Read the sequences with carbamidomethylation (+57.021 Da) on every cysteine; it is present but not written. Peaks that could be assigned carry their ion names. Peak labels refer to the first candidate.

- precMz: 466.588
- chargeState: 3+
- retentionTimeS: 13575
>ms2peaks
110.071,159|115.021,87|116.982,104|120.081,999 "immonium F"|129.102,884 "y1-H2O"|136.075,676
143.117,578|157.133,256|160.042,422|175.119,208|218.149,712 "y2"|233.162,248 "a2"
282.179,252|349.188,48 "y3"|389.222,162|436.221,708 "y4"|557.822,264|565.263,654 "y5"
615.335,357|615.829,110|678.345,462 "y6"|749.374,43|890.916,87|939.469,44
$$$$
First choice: LFFAGLALESMAK (confidence 99%)
Modifications: none | Backbone bonds with an ion: 5 of 12 | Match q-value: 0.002 | Protein match: PasA protein (PP_2140, Q88KZ8) | Taxon: Pseudomonas putida | Observed mass: 1396.742 Da

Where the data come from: Sample species: Pseudomonas putida KT2440. Sample details: strain: PaW85 (KT2440 isogenic); material: whole cells; genotype: rluA deletion; medium: M9 glucose + casamino acids; time: mid-log phase. enzyme=trypsin. Instrument: LTQ Orbitrap XL.